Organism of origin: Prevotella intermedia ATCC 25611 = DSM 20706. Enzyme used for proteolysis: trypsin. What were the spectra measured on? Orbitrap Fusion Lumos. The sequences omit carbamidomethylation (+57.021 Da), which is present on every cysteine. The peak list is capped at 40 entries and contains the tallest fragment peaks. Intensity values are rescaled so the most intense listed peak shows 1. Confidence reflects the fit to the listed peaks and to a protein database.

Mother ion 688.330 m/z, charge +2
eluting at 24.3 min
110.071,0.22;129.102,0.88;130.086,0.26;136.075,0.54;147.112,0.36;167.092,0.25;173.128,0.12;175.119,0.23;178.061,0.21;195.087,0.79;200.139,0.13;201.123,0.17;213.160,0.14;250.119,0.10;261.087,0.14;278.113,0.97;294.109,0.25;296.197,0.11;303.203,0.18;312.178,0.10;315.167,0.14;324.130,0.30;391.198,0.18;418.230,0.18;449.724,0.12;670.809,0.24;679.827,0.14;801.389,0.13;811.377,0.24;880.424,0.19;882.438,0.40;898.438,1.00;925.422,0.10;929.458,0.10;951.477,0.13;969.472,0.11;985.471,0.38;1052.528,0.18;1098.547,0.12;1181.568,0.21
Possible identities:
1. GHETYQEIN(+0.98)GVK (almost certain, 98%)
Modified residues: deamidation on N9
Elemental formula: C59H90N16O22
Monoisotopic mass: 1374.6416 Da
Bond coverage: 6 of 11
Residues the ladder does not order: G1-H2, Y5-I8, G10-V11
Fragment annotation: 147.112 is y1 | 303.203 is y3 | 418.230 is y4 | 951.477 is y8 | 1052.528 is y9 | 1181.568 is y10 | 195.087 is b2 | 324.130 is b3 | 129.102 is y1-H2O | 130.086 is y1-NH3 | 167.092 is a2 | 110.071 is imm H | 136.075 is imm Y